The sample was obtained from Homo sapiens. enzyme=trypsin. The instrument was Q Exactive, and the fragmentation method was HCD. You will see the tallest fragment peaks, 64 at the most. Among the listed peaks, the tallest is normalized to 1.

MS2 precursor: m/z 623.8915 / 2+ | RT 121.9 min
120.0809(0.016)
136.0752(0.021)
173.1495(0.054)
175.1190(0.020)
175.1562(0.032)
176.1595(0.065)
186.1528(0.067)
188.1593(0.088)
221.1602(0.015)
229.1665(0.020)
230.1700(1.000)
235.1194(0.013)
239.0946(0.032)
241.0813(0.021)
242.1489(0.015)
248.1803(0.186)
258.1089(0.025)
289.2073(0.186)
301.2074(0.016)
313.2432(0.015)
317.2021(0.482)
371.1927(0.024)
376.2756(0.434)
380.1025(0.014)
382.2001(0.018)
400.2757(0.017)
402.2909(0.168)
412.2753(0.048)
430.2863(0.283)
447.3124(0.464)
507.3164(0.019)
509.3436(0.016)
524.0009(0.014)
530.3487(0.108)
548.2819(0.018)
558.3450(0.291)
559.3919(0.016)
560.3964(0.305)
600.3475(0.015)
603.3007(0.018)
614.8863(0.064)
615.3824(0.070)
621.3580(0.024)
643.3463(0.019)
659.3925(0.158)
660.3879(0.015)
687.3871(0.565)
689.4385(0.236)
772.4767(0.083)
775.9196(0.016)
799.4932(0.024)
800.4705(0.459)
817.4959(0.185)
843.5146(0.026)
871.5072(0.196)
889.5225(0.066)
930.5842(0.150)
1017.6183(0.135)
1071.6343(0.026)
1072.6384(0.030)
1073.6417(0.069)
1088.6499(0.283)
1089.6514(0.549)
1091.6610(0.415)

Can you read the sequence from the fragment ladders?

The precursor appears at m/z 623.8915 with charge 2+; its neutral mass is 1245.768 Da.

y ladder (C-terminus first), start = water + proton (19.018):
y1 376.2756: +357.2578 = K(+229.16)
y2 447.3124: +71.0368 = A
y3 560.3964: +113.0840 = L/I
y4 689.4385: +129.0421 = E
y5 817.4959: +128.0574 = Q
y6 930.5842: +113.0883 = L/I
Step from the final y ion to the whole peptide (MH+): 316.19 = S with the terminal +229.16

Start at 1.007 (a proton) and follow the b series from the N-terminus:
b1 317.2021: +316.1948 = S with the terminal +229.16
b2 430.2863: +113.0842 = L/I
b3 558.3450: +128.0587 = Q
b4 687.3871: +129.0421 = E
b5 800.4705: +113.0834 = L/I
b6 871.5072: +71.0367 = A
MH+ minus water minus the last b ion: 357.26 = K(+229.16)

Match: [+229.1629]-SLQELAK[+229.1629], calculated mass 1245.770 Da. The steps do not tell L from I, so the letters chosen there are not shown by the ladders.

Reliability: 99%
Peak annotations: 230.1700 intact tag; 242.1489 int(LQ); 258.1089 int(QE); 289.2073 a1; 317.2021 b1; 371.1927 int(LQE); 376.2756 y1; 402.2909 a2; 412.2753 b2-H2O; 430.2863 b2; 447.3124 y2; 530.3487 a3; 558.3450 b3; 560.3964 y3; 614.8863 parent-H2O 2+; 615.3824 parent-NH3 2+; 659.3925 a4; 687.3871 b4; 689.4385 y4; 772.4767 a5; 799.4932 y5-H2O; 800.4705 b5; 817.4959 y5; 843.5146 a6; 871.5072 b6; 930.5842 y6